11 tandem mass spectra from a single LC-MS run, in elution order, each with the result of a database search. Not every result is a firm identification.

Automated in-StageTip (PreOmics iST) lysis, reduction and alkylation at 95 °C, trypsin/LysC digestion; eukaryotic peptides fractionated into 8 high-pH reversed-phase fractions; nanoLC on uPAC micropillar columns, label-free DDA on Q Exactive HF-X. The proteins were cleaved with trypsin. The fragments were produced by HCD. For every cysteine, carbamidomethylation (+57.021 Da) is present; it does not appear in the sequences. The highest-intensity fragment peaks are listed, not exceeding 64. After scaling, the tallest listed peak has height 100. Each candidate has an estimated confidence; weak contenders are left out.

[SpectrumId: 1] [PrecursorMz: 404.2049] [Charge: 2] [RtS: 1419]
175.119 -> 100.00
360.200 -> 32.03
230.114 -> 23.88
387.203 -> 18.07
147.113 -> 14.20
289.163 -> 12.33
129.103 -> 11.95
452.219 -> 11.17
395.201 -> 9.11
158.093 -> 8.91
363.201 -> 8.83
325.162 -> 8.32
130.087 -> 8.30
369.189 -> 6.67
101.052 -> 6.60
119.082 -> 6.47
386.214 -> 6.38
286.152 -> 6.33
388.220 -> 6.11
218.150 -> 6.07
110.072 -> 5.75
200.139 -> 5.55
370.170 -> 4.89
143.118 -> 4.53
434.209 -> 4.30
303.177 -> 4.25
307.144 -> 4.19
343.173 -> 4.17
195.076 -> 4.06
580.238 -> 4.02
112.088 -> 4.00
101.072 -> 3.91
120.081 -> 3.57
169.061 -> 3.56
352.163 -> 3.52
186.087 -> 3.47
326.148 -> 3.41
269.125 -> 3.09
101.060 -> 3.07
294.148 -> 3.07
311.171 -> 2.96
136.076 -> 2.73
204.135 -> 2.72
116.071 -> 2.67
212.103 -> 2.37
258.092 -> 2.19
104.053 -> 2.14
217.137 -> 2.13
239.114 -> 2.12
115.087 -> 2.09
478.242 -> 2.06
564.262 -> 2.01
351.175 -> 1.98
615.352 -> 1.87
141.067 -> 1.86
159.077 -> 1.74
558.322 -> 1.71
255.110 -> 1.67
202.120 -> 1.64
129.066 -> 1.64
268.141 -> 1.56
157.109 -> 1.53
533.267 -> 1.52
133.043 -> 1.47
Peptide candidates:
#1 QGGLGTM[Oxidation]K, high, 99%
PTMs: oxidation on M7; Protein: Peroxiredoxin-1 (PRDX1, P0CB50); Measured neutral mass: 806.395 Da
Fragment annotation: y1 = 147.11 | y2 = 294.15 | y3 = 395.20 | y4 = 452.22 | b2 = 186.09 | y1-H2O = 129.10 | y1-NH3 = 130.09 | y4-CH4SO = 388.22 | y4-H2O = 434.21 | y6-CH4SO = 558.32 | b2-NH3 = 169.06 | a1 = 101.07 | a2 = 158.09 | imm(M) = 104.05

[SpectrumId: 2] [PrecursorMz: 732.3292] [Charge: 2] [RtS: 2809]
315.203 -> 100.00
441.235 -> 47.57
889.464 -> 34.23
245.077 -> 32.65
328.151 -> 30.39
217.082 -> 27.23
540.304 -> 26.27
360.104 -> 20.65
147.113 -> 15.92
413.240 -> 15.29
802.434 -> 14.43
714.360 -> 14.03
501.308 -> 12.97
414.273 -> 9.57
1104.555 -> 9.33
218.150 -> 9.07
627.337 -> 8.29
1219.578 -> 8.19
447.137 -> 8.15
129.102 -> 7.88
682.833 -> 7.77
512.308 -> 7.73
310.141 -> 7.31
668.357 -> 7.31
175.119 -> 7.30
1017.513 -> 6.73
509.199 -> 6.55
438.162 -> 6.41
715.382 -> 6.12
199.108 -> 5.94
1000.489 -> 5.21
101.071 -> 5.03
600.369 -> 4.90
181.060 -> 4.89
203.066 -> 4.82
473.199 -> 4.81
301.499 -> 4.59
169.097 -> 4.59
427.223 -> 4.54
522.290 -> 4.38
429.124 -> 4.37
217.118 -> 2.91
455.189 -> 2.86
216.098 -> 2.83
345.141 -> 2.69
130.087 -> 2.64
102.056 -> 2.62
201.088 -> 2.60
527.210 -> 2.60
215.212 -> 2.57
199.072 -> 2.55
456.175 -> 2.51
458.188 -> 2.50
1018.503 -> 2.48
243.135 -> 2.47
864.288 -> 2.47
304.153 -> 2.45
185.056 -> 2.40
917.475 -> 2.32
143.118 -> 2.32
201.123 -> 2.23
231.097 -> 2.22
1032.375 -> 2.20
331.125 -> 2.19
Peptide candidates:
#1 DEDSQSSDVSVPAK, high, 99%
PTMs: none; Protein: BUD13 homolog (BUD13, A0A8V1A3Q5); Measured neutral mass: 1462.644 Da
Fragment annotation: y1 = 147.11 | y2 = 218.15 | y3 = 315.20 | y4 = 414.27 | y5 = 501.31 | y6 = 600.37 | y8 = 802.43 | y9 = 889.46 | y10 = 1017.51 | y11 = 1104.56 | y12 = 1219.58 | b2 = 245.08 | b3 = 360.10 | b4 = 447.14 | b8 = 864.29 | y1-H2O = 129.10 | y1-NH3 = 130.09 | y2-NH3 = 201.12 | y10-NH3 = 1000.49 | b4-H2O = 429.12 | b10-H2O = 1032.38 | a2 = 217.08 | int PA = 169.10 | int DS-H2O = 185.06 | int DS = 203.07 | int SQ = 216.10 | int DSQ = 331.13 | imm(Q) = 101.07 | imm(E) = 102.06

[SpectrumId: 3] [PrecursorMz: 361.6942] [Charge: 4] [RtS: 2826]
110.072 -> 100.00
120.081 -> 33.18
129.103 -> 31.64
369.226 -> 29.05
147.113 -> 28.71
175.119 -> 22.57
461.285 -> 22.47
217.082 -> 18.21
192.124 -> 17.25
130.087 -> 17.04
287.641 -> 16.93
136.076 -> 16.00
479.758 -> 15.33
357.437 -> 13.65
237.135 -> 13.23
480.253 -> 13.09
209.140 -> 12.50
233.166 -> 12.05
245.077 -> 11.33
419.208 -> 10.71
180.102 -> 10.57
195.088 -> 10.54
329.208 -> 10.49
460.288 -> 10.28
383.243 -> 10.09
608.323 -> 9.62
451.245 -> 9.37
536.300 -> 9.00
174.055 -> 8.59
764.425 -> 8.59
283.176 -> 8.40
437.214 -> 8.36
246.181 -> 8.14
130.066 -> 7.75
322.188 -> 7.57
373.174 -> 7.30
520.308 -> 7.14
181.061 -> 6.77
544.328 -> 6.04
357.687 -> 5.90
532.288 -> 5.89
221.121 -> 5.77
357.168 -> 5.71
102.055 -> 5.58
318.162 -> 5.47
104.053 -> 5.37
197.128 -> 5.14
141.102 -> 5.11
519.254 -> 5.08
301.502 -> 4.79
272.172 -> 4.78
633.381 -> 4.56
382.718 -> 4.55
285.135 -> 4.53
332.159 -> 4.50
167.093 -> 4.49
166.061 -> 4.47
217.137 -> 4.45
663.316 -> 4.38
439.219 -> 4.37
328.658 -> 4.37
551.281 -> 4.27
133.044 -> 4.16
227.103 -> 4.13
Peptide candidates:
#1 KDEIGHMLHHVK, high, 99%
PTMs: none; Protein: Activating signal cointegrator 1 complex subunit 3 (ascc3, F1NTD6); Measured neutral mass: 1442.748 Da
Fragment annotation: y1 = 147.11 | y2 = 246.18 | y3 = 383.24 | y3^2 = 192.12 | y4 = 520.31 | y5 = 633.38 | y6 = 764.43 | y6^2 = 382.72 | y7^2 = 451.25 | y8^2 = 479.76 | y9^2 = 536.30 | y11^3 = 439.22 | b3 = 373.17 | y1-H2O = 129.10 | y1-NH3 = 130.09 | b2-NH3 = 227.10 | b6-NH3 = 663.32 | b6-NH3^2 = 332.16 | p-NH3^4 = 357.44 | int EIGH = 437.21 | int HMLH = 519.25 | imm(E) = 102.06 | imm(M) = 104.05 | imm(H) = 110.07 | p-NH3^4 iso1 = 357.69

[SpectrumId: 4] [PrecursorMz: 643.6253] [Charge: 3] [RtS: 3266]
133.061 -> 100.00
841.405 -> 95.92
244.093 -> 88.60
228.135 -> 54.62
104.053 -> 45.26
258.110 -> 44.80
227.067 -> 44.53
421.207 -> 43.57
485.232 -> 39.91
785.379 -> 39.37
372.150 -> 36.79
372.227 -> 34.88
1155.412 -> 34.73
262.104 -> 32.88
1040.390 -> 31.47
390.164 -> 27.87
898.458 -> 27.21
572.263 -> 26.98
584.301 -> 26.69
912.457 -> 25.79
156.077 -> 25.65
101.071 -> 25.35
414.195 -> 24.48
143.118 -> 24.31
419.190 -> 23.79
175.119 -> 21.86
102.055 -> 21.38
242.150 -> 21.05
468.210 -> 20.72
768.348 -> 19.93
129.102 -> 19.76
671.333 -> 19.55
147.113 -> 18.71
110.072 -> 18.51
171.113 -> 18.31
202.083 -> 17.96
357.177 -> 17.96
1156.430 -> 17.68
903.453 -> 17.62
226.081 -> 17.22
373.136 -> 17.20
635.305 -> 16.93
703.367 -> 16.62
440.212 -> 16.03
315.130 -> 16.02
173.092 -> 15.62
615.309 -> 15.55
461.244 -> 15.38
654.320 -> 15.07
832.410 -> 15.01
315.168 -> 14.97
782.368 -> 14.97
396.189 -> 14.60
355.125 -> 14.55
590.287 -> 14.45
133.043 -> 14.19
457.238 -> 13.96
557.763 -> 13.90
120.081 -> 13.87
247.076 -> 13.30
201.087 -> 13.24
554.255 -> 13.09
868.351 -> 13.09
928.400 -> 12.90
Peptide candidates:
#1 QADVPSTCSAAPENEPAGK, fairly high, 85%
#2 QDAVPSTCSAAPENEPAGK, very low, 5%
Two adjacent residues could be the other way round.
PTMs: only the fixed ones; Protein: BCL6 corepressor like 1 (BCORL1, A0A8V0YX52); Measured neutral mass: 1927.854 Da
Fragment annotation (best match): y1 = 147.11 | y4 = 372.23 | y6 = 615.31 | y8 = 841.41 | y8^2 = 421.21 | b3 = 315.13 | b4 = 414.20 | y1-H2O = 129.10 | b4-H2O = 396.19 | a1 = 101.07 | imm(E) = 102.06 | imm(C(cam)) = 133.04

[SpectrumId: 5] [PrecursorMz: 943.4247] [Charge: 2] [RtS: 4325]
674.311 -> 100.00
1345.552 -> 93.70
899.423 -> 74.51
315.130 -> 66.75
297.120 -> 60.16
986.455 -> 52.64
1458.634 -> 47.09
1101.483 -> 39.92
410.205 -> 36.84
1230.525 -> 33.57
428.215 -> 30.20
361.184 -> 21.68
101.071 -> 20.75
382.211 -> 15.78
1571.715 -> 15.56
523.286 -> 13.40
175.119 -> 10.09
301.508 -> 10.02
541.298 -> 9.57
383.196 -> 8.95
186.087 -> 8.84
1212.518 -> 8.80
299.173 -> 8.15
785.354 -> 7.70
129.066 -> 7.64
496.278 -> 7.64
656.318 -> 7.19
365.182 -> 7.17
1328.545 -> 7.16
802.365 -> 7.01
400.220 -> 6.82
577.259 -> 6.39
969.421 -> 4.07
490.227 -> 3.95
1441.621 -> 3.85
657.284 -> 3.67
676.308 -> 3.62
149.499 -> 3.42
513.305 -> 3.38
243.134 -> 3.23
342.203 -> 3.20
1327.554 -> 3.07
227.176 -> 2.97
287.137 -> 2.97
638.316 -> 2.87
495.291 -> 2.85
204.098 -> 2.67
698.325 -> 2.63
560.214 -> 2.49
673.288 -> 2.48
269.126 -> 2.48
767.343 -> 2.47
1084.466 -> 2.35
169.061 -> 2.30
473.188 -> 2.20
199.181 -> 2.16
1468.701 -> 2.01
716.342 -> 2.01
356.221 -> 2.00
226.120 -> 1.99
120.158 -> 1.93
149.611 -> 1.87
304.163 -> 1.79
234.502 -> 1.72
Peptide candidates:
#1 EGQLLDEDSPQPSEGER, high, 99%
PTMs: none; Protein: Bromodomain PHD finger transcription factor (BPTF, A0A8V1AHH6); Measured neutral mass: 1884.835 Da
Fragment annotation: y1 = 175.12 | y2 = 304.16 | y3 = 361.18 | y4 = 490.23 | y5 = 577.26 | y6 = 674.31 | y7 = 802.37 | y8 = 899.42 | y9 = 986.46 | y10 = 1101.48 | y11 = 1230.53 | y12 = 1345.55 | y13 = 1458.63 | y14 = 1571.72 | b3 = 315.13 | b4 = 428.22 | b5 = 541.30 | y6-NH3 = 657.28 | y13-NH3 = 1441.62 | b2-H2O = 169.06 | b3-H2O = 297.12 | b4-H2O = 410.21 | b5-H2O = 523.29 | b6-H2O = 638.32 | b9-H2O = 969.42 | a3 = 287.14 | a4 = 400.22 | a5 = 513.31 | int GQ = 186.09 | int LL-CO = 199.18 | int PQ = 226.12 | int LL = 227.18 | int GQL = 299.17 | int LLD = 342.20 | int LDED = 473.19 | imm(Q) = 101.07

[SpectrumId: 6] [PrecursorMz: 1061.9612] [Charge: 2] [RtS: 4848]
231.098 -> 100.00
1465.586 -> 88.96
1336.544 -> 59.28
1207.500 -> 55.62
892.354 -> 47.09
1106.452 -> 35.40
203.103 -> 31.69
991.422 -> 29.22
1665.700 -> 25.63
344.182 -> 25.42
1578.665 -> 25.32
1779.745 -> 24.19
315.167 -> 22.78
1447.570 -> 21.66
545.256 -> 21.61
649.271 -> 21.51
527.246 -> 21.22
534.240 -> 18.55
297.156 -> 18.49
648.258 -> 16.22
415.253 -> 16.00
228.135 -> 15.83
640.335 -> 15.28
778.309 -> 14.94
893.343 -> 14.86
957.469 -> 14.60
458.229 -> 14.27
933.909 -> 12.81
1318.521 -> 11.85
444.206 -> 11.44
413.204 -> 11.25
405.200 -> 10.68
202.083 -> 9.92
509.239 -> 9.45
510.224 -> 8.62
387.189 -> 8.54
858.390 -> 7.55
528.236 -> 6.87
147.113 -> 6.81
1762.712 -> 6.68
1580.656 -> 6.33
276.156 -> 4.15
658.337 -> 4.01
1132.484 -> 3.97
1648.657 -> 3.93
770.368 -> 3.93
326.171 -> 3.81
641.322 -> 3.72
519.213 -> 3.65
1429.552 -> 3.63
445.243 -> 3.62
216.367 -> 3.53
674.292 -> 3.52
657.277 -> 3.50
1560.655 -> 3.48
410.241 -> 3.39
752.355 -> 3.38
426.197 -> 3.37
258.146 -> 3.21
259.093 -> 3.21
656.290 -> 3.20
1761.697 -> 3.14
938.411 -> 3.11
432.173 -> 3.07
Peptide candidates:
#1 TEINSLEETDVNEDEEEK, high, 99%
PTMs: none; Protein: Focadhesin (FOCAD, A0A8V0YGL2); Measured neutral mass: 2121.908 Da
Fragment annotation: y1 = 147.11 | y2 = 276.16 | y3 = 405.20 | y4 = 534.24 | y5 = 649.27 | y6 = 778.31 | y7 = 892.35 | y8 = 991.42 | y9 = 1106.45 | y10 = 1207.50 | y11 = 1336.54 | y12 = 1465.59 | y13 = 1578.67 | y14 = 1665.70 | y15 = 1779.75 | b2 = 231.10 | b3 = 344.18 | b4 = 458.23 | b5 = 545.26 | b6 = 658.34 | y2-H2O = 258.15 | y3-H2O = 387.19 | y11-H2O = 1318.52 | y12-H2O = 1447.57 | y13-H2O = 1560.66 | y14-NH3 = 1648.66 | y15-NH3 = 1762.71 | y16-NH3^2 = 938.41 | b3-H2O = 326.17 | b5-H2O = 527.25 | b5-NH3 = 528.24 | b6-H2O = 640.34 | b6-NH3 = 641.32 | b7-NH3 = 770.37 | a2 = 203.10 | int NS = 202.08 | int IN = 228.14 | int EE = 259.09 | int INS-H2O = 297.16 | int INS = 315.17 | int EINS = 444.21

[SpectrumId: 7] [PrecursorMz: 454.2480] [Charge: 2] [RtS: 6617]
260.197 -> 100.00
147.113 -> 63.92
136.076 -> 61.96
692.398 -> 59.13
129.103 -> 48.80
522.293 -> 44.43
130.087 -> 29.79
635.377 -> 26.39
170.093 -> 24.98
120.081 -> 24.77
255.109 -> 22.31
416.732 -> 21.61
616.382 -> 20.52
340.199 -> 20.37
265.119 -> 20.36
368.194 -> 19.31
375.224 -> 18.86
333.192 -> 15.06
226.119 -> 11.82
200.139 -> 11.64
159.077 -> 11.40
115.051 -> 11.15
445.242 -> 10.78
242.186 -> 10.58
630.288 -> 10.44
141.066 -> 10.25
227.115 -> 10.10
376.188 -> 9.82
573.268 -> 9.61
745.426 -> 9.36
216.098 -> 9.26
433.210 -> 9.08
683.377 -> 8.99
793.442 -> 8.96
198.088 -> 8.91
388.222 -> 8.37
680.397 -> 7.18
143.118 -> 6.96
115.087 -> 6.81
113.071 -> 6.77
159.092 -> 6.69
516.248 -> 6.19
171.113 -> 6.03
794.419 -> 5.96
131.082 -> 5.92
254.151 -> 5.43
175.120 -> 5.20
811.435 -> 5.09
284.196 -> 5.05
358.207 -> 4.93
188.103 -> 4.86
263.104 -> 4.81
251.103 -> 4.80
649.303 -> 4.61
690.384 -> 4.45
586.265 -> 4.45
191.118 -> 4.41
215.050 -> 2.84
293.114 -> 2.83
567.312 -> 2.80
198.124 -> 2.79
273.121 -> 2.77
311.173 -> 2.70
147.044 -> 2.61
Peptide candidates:
#1 GGTGLFDLK, fairly high, 85%
#2 GGTGIFDLK, very low, 15%
Leucine and isoleucine cannot be told apart here.
PTMs: none; Measured neutral mass: 906.481 Da
Fragment annotation (best match): y1 = 147.11 | y2 = 260.20 | y3 = 375.22 | y4 = 522.29 | y5 = 635.38 | y6 = 692.40 | y7 = 793.44 | b2 = 115.05 | b3 = 216.10 | b4 = 273.12 | y1-H2O = 129.10 | y1-NH3 = 130.09 | y2-H2O = 242.19 | y7-H2O^2 = 388.22 | y8-H2O^2 = 416.73 | b3-H2O = 198.09 | b4-H2O = 255.11 | b5-H2O = 368.19 | b7-H2O = 630.29 | a3 = 188.10 | p-H2O^2 = 445.24 | int GT-CO = 131.08 | int GT-H2O = 141.07 | int GL-CO = 143.12 | int GT = 159.08 | int GL = 171.11 | int FD = 263.10 | int LFD = 376.19 | int GLFD = 433.21 | imm(F) = 120.08

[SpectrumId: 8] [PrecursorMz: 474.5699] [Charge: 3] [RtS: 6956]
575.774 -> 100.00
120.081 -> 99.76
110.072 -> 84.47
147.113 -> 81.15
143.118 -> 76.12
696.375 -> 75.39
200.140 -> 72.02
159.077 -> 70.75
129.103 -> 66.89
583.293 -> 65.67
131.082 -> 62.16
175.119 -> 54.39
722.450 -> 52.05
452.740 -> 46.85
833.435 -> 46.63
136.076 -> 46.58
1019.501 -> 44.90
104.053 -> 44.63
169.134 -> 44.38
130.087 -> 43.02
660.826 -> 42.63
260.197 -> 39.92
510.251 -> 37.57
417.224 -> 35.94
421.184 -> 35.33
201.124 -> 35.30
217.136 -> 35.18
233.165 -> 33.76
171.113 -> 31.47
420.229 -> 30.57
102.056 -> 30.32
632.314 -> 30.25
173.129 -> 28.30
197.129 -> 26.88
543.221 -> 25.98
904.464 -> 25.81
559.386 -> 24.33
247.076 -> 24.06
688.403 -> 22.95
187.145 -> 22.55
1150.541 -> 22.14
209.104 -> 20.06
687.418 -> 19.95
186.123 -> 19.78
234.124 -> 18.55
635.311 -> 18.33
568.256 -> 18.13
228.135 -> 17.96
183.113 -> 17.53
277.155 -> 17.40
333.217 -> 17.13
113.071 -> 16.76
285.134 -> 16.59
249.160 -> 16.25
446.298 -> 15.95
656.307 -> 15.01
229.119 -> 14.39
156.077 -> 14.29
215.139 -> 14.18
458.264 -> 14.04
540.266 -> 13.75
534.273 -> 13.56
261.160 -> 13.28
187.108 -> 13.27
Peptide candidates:
#1 TGLMDAHLYCLK, high, 99%
PTMs: only the fixed ones; Measured neutral mass: 1420.688 Da
Fragment annotation: y1 = 147.11 | y2 = 260.20 | y3 = 420.23 | y4 = 583.29 | y5 = 696.38 | y6 = 833.44 | y6^2 = 417.22 | y7 = 904.46 | y7^2 = 452.74 | y8 = 1019.50 | y8^2 = 510.25 | y9 = 1150.54 | y9^2 = 575.77 | y10^2 = 632.31 | y11^2 = 660.83 | b2 = 159.08 | y1-H2O = 129.10 | y1-NH3 = 130.09 | a2 = 131.08 | int GL-CO = 143.12 | int GL = 171.11 | int AH = 209.10 | int MD = 247.08 | int LY-CO = 249.16 | int LY = 277.16 | imm(M) = 104.05 | imm(H) = 110.07 | imm(Y) = 136.08

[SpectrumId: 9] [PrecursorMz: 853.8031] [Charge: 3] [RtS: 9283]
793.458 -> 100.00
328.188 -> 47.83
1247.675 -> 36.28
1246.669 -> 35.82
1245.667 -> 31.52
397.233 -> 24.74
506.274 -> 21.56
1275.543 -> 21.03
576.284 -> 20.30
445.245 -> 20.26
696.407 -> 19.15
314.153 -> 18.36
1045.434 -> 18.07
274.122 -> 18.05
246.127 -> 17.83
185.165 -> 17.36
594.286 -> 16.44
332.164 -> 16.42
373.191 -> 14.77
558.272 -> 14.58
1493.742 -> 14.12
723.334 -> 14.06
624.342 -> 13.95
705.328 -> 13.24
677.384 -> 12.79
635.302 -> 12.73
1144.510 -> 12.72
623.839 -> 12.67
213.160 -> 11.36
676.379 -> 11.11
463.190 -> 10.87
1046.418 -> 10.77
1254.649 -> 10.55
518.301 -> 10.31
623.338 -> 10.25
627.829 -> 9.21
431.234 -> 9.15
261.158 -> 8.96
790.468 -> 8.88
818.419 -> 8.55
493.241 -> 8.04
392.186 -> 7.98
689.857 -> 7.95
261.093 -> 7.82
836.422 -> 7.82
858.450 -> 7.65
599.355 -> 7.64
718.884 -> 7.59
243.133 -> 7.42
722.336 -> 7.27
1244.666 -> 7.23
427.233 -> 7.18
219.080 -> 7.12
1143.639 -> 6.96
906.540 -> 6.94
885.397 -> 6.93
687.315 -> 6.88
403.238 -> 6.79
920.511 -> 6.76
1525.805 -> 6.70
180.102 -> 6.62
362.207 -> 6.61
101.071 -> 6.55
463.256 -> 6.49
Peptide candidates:
#1 CLVTVERPALDISAQLPPPVQQK, fairly high, 90%
PTMs: only the fixed ones; Protein: UTP4 small subunit processome component (UTP4, A0A8V0XWI9); Measured neutral mass: 2558.387 Da
Fragment annotation: y5 = 599.36 | y6 = 696.41 | y7 = 793.46 | y7^2 = 397.23 | y8 = 906.54 | y21^2 = 1143.64 | b2 = 274.12 | b3 = 373.19 | b7 = 858.45 | b11 = 1254.65 | b11^2 = 627.83 | b14 = 1525.81 | b13-H2O^2 = 718.88 | a2 = 246.13 | imm(Q) = 101.07
Likely co-fragmented peptide: MSLVMVCYSPDFEK, 2+, precursor 853.38. Ions: b2 = 219.08 | b3 = 332.16 | b4 = 431.23 | y5 = 635.30 | y6 = 722.34 | y7 = 885.40 | y8 = 1045.43 | y10 = 1275.54

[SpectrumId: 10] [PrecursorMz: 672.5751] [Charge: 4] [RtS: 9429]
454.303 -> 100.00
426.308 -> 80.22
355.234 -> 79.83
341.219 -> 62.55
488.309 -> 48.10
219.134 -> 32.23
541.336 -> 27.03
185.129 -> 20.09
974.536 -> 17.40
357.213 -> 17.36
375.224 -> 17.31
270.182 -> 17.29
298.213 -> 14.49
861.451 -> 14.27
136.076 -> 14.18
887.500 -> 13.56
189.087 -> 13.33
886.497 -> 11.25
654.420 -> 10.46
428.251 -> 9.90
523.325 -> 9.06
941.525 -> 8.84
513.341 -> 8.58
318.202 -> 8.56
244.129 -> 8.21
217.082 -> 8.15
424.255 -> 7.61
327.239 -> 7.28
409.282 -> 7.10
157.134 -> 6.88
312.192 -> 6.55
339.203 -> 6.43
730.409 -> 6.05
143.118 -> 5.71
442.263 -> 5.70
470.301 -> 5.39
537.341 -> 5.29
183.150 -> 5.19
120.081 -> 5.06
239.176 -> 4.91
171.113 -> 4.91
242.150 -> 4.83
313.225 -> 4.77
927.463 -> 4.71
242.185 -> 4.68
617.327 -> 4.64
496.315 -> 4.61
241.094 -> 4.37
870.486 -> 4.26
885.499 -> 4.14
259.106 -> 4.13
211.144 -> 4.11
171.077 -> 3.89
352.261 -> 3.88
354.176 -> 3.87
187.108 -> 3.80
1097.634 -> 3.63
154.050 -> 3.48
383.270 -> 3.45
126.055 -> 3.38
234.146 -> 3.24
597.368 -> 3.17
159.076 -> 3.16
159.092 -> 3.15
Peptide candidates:
#1 SEGITWHDIDYTDNVACIHLISK, low, 60%
Measured neutral mass: 2686.271 Da
Fragment annotation: y2 = 234.15 | y5 = 597.37 | y7 = 870.49 | y8 = 941.53 | b2 = 217.08 | a2 = 189.09 | imm(Y) = 136.08 | imm(W) = 159.09
Likely co-fragmented peptide: GNSIIMLEALER, 2+, precursor 673.36. Ions: b3 = 259.11 | y5 = 617.33 | y6 = 730.41 | y7 = 861.45 | y8 = 974.54

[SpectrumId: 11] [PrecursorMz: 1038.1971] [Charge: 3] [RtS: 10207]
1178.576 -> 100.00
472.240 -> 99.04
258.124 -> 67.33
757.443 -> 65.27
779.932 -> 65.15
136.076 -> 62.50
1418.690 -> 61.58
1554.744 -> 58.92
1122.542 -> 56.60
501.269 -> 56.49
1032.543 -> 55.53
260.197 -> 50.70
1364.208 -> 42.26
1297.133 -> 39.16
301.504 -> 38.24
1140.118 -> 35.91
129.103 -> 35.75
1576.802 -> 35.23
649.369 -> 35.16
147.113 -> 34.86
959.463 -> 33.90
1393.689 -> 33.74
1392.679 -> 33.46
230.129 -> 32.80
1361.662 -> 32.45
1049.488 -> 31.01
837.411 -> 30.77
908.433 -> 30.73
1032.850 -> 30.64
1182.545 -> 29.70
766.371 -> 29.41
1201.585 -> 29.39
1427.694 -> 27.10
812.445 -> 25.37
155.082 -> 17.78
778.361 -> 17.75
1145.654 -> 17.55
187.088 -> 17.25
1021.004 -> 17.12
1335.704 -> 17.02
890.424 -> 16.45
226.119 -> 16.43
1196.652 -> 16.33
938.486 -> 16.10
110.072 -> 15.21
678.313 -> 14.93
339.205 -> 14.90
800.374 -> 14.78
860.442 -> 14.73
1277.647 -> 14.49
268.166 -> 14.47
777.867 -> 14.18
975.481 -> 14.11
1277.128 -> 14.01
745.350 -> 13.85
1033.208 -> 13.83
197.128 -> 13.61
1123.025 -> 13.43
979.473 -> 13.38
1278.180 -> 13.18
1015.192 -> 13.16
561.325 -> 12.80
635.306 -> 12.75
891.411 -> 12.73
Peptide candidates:
#1 AWEGDYITLRPDHPQSTGAFLPVATELK, fairly high, 90%
PTMs: none; Protein: Unconventional myosin-Id (MYO1D, A0A8V0ZQP1); Measured neutral mass: 3111.569 Da
Fragment annotation: y1 = 147.11 | y2 = 260.20 | y5 = 561.33 | y7 = 757.44 | y11 = 1145.65 | y15^2 = 779.93 | y19^2 = 1032.54 | b2 = 258.12 | b9 = 1049.49 | b13 = 1554.74 | b13^2 = 777.87 | b15^2 = 890.42 | b21^2 = 1178.58 | y1-H2O = 129.10 | b26-NH3^2 = 1418.69 | a2 = 230.13 | int PVA = 268.17 | imm(H) = 110.07 | imm(Y) = 136.08